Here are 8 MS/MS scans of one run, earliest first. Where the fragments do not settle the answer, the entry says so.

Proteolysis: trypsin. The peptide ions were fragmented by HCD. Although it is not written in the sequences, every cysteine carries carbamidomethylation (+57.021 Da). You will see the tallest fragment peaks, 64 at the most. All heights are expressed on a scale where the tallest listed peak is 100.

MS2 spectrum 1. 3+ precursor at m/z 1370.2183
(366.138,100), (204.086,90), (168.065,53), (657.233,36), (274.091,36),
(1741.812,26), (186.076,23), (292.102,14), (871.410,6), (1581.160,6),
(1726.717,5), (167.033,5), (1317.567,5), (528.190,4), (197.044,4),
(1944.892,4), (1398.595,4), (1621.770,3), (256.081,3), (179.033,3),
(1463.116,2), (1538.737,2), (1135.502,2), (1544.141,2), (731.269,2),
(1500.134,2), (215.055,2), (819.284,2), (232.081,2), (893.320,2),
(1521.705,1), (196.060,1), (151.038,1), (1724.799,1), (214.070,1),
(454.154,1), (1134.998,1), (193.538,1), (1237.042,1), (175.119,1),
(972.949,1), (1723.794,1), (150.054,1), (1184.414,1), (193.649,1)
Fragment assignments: -
Interpretation: none found

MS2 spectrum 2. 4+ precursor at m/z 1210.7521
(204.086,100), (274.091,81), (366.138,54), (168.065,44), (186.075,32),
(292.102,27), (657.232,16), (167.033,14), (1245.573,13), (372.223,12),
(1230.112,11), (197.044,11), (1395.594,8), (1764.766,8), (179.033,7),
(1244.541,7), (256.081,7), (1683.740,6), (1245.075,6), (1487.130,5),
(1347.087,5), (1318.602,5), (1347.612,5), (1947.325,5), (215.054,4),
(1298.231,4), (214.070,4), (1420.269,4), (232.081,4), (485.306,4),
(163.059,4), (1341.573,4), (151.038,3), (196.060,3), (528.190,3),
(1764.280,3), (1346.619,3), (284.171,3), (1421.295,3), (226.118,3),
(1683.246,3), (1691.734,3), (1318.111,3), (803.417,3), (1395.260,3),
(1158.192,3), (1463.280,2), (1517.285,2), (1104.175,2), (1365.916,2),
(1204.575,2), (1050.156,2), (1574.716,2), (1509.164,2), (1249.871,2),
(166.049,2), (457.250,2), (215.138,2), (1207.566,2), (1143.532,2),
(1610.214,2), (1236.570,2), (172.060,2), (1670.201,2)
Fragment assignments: -
Interpretation: not identified

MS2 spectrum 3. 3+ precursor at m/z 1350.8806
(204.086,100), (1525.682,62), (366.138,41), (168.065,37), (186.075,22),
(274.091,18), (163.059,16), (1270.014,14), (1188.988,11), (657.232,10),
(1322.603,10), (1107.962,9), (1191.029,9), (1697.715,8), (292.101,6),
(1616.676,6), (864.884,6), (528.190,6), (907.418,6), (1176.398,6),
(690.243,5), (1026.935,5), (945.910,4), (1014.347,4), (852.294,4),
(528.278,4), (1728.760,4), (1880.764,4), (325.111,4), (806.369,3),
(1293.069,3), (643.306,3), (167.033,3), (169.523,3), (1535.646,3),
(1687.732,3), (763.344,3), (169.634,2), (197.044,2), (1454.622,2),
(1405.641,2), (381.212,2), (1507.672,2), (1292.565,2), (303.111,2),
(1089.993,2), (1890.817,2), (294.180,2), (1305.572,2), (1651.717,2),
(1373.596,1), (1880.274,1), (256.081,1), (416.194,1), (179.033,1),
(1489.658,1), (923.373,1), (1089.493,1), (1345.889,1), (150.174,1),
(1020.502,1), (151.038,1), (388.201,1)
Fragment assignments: -
Interpretation: unidentified

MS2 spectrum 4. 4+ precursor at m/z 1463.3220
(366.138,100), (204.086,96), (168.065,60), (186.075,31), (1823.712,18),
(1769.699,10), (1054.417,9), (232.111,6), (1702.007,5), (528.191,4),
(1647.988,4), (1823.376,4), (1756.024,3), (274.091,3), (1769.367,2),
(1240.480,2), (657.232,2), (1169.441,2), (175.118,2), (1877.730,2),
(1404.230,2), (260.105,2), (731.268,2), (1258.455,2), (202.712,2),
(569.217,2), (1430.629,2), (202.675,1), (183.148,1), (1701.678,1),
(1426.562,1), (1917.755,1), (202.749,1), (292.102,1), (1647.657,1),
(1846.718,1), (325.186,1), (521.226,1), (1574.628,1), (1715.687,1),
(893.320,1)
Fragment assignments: -
Interpretation: none found

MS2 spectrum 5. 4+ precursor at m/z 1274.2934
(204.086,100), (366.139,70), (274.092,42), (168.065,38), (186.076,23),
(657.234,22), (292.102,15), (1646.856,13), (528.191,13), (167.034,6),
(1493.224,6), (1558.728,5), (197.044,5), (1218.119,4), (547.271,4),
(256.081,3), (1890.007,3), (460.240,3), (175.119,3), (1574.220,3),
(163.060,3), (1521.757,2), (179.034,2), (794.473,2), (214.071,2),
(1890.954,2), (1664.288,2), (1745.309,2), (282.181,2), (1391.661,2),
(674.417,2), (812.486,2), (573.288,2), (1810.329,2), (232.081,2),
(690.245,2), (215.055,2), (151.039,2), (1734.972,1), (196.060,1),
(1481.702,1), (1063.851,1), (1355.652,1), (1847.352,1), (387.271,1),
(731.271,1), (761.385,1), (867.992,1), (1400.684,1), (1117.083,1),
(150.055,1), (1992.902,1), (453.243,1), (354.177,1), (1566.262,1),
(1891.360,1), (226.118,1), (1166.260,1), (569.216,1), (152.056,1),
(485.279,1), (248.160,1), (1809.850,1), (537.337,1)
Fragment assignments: -
Interpretation: not identified

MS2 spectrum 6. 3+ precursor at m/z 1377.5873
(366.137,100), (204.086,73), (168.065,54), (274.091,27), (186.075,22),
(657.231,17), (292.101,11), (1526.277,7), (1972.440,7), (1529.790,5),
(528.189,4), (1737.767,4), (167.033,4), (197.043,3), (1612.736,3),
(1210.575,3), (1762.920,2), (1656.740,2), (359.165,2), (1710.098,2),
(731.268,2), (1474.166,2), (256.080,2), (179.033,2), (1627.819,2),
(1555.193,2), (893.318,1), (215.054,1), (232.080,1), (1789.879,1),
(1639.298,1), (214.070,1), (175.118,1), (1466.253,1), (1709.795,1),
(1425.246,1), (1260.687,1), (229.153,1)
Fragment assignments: -
Interpretation: unknown

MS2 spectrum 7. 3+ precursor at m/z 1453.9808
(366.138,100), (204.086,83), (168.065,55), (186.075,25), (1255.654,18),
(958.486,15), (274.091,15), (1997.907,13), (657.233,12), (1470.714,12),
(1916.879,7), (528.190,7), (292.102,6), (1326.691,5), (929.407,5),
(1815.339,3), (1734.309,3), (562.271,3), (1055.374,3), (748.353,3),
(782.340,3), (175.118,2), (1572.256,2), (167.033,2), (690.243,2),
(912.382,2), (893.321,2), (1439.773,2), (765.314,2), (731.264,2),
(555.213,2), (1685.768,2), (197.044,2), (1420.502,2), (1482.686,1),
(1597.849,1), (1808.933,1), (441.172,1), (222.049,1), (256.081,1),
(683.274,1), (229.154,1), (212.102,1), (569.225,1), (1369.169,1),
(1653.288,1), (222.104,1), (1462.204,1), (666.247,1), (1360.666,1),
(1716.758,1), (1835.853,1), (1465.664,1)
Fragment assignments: HexNAc-2H2O = 168.065 | y1 = 175.118 | HexNAc-H2O = 186.075 | HexNAc = 204.086 | b2 = 212.102 | HexHexNAc = 366.138 | internal PNND = 441.172 | Hex2HexNAc = 528.190 | b5 = 555.213 | y5 = 562.271 | internal PNNDQ = 569.225 | b6-NH3 = 666.247 | b6 = 683.274 | y6 = 748.353 | b7-NH3 = 765.314 | b7 = 782.340 | b8-NH3 = 912.382 | b8 = 929.407 | y8 = 958.486 | y11 = 1255.654 | y12 = 1326.691 | Y0(2+) = 1369.169 | y13 = 1439.773 | b14-NH3 = 1465.664 | Y1(2+) = 1470.714 | b14 = 1482.686 | Y2(2+) = 1572.256 | y15 = 1597.849 | Y3(2+) = 1653.288 | Y4(2+) = 1734.309 | y17 = 1808.933 | Y5(2+) = 1815.339
Interpretation: NPNNDQVFPNGTLAPSIPIWGGSWR plus an N-glycan near 1623 Da; its composition is open (90%)

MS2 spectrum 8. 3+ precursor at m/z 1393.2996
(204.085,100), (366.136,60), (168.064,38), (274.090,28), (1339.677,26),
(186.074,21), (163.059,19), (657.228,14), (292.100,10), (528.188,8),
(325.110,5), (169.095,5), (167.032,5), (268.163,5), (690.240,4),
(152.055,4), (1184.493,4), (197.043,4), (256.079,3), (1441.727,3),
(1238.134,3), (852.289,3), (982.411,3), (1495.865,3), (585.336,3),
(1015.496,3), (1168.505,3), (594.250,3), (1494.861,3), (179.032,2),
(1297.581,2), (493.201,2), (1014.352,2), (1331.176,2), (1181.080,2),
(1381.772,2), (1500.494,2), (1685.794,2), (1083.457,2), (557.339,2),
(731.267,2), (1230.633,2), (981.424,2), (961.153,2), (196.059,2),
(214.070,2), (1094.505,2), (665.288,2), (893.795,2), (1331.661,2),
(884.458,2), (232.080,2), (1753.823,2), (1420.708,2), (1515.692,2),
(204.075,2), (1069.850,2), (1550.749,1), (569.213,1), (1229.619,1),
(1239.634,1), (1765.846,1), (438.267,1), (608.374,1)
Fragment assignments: HexNAc-2H2O = 168.064 | internal PA = 169.095 | HexNAc-H2O = 186.074 | HexNAc = 204.085 | internal PAV = 268.163 | HexHexNAc = 366.136 | y4 = 493.201 | Hex2HexNAc = 528.188 | a6 = 557.339 | b6 = 585.336 | y5 = 594.250 | internal PAVLNL = 608.374 | y6 = 665.288 | Y2(3+) = 961.153 | y9 = 981.424 | y10 = 1094.505 | Y0(2+) = 1238.134 | Y1(2+) = 1339.677 | b14 = 1381.772 | b15 = 1494.861 | b15 isotope = 1495.865 | y15 = 1550.749
Interpretation: GLFPAVLNLASNALITTNATCGEK with an N-glycan of about 1703 Da, composition not settled (90%)